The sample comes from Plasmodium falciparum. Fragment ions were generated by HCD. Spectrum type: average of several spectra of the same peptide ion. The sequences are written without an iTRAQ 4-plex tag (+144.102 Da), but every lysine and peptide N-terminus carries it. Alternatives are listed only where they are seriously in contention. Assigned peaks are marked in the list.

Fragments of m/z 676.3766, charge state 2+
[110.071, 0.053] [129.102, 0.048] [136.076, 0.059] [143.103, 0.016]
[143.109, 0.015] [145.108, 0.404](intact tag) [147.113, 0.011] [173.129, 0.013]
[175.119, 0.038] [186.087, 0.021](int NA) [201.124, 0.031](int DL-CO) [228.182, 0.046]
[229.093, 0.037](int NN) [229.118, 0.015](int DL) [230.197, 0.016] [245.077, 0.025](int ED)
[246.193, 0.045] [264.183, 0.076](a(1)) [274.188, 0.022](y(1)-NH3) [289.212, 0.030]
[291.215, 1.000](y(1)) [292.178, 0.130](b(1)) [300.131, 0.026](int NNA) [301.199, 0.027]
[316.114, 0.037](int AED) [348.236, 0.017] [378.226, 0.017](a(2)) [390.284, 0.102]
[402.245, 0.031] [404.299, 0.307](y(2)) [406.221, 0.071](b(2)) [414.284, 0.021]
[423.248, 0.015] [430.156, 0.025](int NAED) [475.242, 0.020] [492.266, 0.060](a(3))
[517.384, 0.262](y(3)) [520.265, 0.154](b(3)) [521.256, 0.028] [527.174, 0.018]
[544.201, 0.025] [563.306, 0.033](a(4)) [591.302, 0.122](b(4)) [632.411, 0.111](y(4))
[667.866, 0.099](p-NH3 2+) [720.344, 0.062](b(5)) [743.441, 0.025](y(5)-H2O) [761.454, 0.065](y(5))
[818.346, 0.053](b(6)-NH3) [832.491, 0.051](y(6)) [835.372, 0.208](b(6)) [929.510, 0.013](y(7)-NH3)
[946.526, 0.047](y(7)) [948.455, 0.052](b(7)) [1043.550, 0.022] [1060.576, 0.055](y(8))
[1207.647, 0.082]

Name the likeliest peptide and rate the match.
FNNAEDLIK
Probability correct: 0.99

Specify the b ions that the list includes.
b1, b2, b3, b4, b5, b6 and b7.

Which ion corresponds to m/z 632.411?
m/z 632.411: y(4), the last 4 residues (DLIK), charge 1+.